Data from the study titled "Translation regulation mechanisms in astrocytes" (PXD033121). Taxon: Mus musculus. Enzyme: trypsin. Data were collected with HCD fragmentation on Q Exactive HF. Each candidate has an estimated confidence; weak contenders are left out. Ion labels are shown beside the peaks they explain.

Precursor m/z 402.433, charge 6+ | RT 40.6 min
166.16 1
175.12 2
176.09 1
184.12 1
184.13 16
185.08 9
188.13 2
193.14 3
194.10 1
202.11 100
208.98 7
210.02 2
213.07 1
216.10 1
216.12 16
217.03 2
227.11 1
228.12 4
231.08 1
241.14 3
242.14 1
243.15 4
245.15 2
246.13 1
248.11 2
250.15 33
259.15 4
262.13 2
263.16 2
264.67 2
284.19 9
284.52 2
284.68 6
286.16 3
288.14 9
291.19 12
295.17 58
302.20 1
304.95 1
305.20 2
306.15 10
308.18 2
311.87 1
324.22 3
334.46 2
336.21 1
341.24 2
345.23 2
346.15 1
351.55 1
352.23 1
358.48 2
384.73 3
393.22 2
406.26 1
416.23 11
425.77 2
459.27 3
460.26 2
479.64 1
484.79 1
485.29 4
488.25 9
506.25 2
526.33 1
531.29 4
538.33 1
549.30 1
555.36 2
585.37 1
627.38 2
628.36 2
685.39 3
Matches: unidentified
Precursor neutral mass: 2408.554 Da